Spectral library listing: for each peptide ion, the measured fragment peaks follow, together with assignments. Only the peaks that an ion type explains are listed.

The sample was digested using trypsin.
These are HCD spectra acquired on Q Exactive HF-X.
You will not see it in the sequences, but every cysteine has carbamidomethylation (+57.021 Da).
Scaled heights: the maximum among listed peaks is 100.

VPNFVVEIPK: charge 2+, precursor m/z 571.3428
<pre>
  102.06 [5] imm. E
  120.08 [28] imm. F
  129.10 [23] y1-H2O
  130.09 [10] y1-NH3
  147.11 [28] y1
  169.14 [23] a2
  184.11 [6] PN-CO internal
  197.13 [17] b2
  201.13 [27] VE-CO internal
  212.11 [41] PN internal
  226.16 [14] y2-H2O
  229.12 [8] VE internal
  234.13 [5] NF-CO internal
  244.17 [84] y2
  262.12 [6] NF internal
  311.18 [7] b3
  328.19 [9] VVE internal
  357.25 [12] y3
  359.18 [23] PNF internal
  361.19 [6] NFV internal
  475.26 [5] FVVE internal
  486.30 [11] y4
  513.29 [11] y9-NH3++
  521.81 [100] y9++
  557.32 [11] b5
  585.37 [30] y5
  684.44 [23] y6
  686.36 [16] PNFVVE internal
  785.43 [8] b7
  831.51 [27] y7
  945.55 [33] y8
  1042.61 [9] y9
</pre>
Conf.: confident

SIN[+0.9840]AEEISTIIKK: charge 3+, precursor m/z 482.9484
<pre>
  102.06 [4] imm. E
  129.10 [8] y1-H2O
  130.09 [3] y1-NH3
  147.11 [6] y1
  159.08 [14] N[+0.9840]A-CO internal
  173.13 [100] a2
  187.07 [13] N[+0.9840]A internal
  187.15 [1] TI-CO internal
  201.13 [11] b2
  215.14 [1] TI internal
  242.19 [2] IK internal
  257.20 [2] y2-H2O
  275.21 [8] y2
  298.11 [2] N[+0.9840]AE-H2O internal
  316.12 [9] N[+0.9840]AE internal
  388.30 [5] y3
  445.16 [10] N[+0.9840]AEE internal
  501.38 [2] y4
  521.82 [6] y9-H2O++
  530.82 [4] y9++
  566.34 [4] y10++
  602.43 [4] y5
  614.85 [3] y11-H2O++
  623.86 [19] y11++
  645.28 [1] b6
  689.46 [16] y6
  802.55 [10] y7
  913.58 [1] y8-H2O
  931.59 [8] y8
  1060.64 [4] y9
</pre>
Conf.: confident

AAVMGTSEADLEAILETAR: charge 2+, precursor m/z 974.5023
<pre>
  104.05 [23] imm. M
  175.12 [100] y1
  242.15 [69] b3
  589.34 [29] y5
  773.46 [28] y7
  902.51 [27] y8
  1015.59 [22] y9
  1130.63 [35] y10
  1201.66 [40] y11
  1330.69 [16] y12
  1417.75 [38] y13
  1575.82 [34] y15
</pre>
Conf.: confident